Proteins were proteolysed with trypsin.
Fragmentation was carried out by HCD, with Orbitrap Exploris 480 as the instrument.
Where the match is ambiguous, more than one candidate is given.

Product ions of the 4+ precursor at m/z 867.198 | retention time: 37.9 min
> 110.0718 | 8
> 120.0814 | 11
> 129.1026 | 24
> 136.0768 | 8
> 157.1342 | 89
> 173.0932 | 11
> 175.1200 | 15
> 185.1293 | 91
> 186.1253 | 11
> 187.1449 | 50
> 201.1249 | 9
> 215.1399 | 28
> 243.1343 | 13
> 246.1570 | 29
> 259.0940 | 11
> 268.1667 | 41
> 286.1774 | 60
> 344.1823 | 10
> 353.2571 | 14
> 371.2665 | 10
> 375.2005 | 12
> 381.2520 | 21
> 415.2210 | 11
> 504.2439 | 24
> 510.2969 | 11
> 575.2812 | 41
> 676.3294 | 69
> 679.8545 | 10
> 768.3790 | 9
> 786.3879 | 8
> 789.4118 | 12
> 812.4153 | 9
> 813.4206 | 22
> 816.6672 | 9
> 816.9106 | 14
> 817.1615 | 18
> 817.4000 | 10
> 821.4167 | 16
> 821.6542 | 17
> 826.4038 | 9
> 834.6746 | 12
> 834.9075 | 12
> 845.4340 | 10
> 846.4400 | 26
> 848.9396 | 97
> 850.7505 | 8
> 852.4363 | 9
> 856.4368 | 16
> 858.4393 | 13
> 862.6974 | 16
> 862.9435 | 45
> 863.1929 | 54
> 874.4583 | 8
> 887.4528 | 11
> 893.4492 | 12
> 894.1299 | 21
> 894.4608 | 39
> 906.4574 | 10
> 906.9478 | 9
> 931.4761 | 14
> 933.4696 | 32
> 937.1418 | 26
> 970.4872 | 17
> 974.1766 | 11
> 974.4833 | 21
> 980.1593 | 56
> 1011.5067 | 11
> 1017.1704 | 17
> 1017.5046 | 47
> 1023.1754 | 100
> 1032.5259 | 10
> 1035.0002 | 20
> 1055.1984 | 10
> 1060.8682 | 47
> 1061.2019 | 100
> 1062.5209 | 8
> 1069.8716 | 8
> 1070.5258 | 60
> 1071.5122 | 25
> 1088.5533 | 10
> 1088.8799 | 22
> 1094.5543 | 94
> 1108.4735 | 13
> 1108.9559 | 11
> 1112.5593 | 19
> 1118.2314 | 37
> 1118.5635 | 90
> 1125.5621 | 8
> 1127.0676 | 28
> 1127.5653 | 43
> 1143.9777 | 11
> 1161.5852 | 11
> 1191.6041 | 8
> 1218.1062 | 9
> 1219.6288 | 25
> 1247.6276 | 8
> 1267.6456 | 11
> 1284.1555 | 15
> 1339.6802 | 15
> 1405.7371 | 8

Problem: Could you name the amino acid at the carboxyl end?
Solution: Arginine (R).

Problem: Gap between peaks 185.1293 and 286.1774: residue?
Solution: Spacing 101.0481 -> threonine (T), residue mass 101.0477.

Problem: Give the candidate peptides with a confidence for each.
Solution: LATLEEELEGKIAEQDHRLEEVSGLTAEEAR, 0.99

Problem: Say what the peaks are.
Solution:
m/z 110.0718: imm H
m/z 157.1342: a2
m/z 173.0932: internal AT
m/z 175.1200: y1
m/z 185.1293: b2
m/z 186.1253: internal GK
m/z 187.1449: internal TL-CO
m/z 215.1399: internal TL
m/z 243.1343: internal LE
m/z 246.1570: y2
m/z 259.0940: internal EE
m/z 268.1667: b3-H2O
m/z 286.1774: b3
m/z 344.1823: internal TLE
m/z 375.2005: y3
m/z 381.2520: b4-H2O
m/z 415.2210: internal ATLE
m/z 504.2439: y4
m/z 510.2969: b5-H2O
m/z 575.2812: y5
m/z 676.3294: y6
m/z 768.3790: b7-H2O
m/z 786.3879: b7
m/z 789.4118: y7
m/z 813.4206: y22 3+
m/z 846.4400: y8
m/z 848.9396: y15 2+
m/z 856.4368: y23 3+
m/z 862.6974: precursor-H2O 4+
m/z 862.9435: precursor-NH3 4+
m/z 863.1929: precursor-NH3 4+ isotope
m/z 894.1299: y24 3+
m/z 894.4608: y24 3+ isotope
m/z 906.4574: y16 2+
m/z 933.4696: y9
m/z 937.1418: y25 3+
m/z 970.4872: y17 2+
m/z 980.1593: y26 3+
m/z 1023.1754: y27 3+
m/z 1032.5259: y10
m/z 1035.0002: y18 2+
m/z 1060.8682: y28 3+
m/z 1061.2019: y28 3+ isotope
m/z 1070.5258: y19 2+
m/z 1094.5543: y29 3+
m/z 1118.2314: y30 3+
m/z 1118.5635: y20-NH3 2+
m/z 1127.0676: y20 2+
m/z 1127.5653: y20 2+ isotope
m/z 1161.5852: y11
m/z 1219.6288: y22 2+
m/z 1284.1555: y23 2+